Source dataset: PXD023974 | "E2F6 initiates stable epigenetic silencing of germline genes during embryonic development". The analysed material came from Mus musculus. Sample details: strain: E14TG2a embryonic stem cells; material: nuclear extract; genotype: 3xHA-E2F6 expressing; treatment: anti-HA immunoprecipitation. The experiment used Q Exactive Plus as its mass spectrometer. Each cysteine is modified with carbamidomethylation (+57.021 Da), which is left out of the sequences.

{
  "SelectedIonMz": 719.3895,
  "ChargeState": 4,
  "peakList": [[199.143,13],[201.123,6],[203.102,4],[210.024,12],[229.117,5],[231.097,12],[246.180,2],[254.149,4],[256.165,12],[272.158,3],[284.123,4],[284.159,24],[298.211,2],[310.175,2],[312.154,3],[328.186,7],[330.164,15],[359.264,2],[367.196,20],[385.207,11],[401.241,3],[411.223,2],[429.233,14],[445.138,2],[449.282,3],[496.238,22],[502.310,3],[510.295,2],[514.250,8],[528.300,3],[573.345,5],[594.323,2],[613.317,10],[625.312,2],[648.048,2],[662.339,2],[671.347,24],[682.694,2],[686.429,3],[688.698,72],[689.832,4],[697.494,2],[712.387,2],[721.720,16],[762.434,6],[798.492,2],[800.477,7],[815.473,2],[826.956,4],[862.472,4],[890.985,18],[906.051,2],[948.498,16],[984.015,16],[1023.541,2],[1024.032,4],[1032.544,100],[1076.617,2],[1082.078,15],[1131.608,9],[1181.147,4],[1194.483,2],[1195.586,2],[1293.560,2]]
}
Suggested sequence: (+42.01)-AAVTEVVVPADGAEARPLAAEELAAQKR
Estimated probability: 0.99
Mods: acetylation on the N-terminus
Chemical formula: C124H208N36O42
Intensity explained: 85%
Bond coverage: 16 of 27
Protein match: Pre-mRNA-splicing factor SYF2 (Syf2, Q9D198)
Position in protein: 2-29
Explained peaks:
- 199.143: internal VV
- 201.123: internal VT
- 203.102: internal TE-CO
- 229.117: internal EV
- 231.097: internal TE
- 254.149: internal AVT-H2O
- 256.165: a3
- 272.158: internal AVT
- 284.123: internal PAD
- 284.159: b3
- 298.211: internal VVV
- 310.175: internal EVV-H2O
- 312.154: internal VTE-H2O
- 328.186: internal EVV
- 330.164: internal VTE
- 367.196: b4-H2O
- 385.207: b4
- 429.233: internal VTEV
- 496.238: b5-H2O
- 502.310: y4
- 514.250: b5
- 573.345: y5
- 594.323: y17+++
- 613.317: b6
- 686.429: y6
- 688.698: y20+++
- 712.387: b7
- 721.720: y21+++
- 762.434: y14++
- 815.473: y7
- 826.956: y15++
- 862.472: y16++
- 890.985: y17++
- 948.498: y18++
- 984.015: y19++
- 1023.541: y20-H2O++
- 1024.032: y20-NH3++
- 1032.544: y20++
- 1082.078: y21++
- 1131.608: y22++
- 1181.147: y23++